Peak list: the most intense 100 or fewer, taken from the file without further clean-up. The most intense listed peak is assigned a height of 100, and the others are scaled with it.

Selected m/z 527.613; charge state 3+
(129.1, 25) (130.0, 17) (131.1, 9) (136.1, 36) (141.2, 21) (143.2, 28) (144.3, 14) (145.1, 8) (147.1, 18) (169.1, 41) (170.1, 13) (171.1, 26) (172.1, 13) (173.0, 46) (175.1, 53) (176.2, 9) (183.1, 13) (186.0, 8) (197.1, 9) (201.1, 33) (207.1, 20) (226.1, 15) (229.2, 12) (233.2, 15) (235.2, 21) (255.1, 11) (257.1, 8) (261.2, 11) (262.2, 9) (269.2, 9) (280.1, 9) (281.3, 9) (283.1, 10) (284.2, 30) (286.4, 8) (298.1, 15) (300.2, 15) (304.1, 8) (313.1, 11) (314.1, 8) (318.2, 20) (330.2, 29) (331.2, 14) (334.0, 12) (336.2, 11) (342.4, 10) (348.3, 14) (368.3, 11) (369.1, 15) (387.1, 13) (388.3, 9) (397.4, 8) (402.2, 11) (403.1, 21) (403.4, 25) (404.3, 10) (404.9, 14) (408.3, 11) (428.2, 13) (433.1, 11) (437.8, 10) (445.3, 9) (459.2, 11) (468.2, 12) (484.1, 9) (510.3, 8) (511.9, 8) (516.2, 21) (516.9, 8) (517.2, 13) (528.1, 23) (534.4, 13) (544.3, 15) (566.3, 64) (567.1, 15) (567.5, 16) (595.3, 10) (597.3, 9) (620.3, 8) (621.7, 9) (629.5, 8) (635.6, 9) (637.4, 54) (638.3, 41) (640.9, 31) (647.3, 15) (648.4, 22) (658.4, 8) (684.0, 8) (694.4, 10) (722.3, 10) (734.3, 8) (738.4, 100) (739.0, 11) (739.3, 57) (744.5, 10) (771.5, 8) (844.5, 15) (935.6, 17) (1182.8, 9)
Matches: {"LSFLGEPVTAYVER": 0.99}
Modifications: none; Chemical formula: C73H113N17O22; Share of listed intensity explained: 28%; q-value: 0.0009; Protein match: BRK domain-containing protein (AB1Y20_013409, A0AB34IFQ7); Location: 1396-1409
Interpreted peaks: Y immonium (136.1); a2 (173.0); y1 (175.1); b2 (201.1); y2 (304.1); b3-H2O (330.2); y4 (566.3); y4 M+1 (567.1); y5-NH3 (620.3); b6-H2O (629.5); y5 (637.4); b6 (647.3); y13++ (734.3); y6 (738.4); b7 (744.5)

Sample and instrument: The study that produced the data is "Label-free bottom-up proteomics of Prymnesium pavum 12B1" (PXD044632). The sample material stems from Prymnesium parvum. The sample: strain: 12B1; material: lyophilized cell pellet; extract: tryptic peptides (urea/SDS lysate). The protease here was trypsin. Recorded with HCD fragmentation (instrument: Orbitrap Fusion). Fragment masses are of low resolution, good to about 0.5 m/z.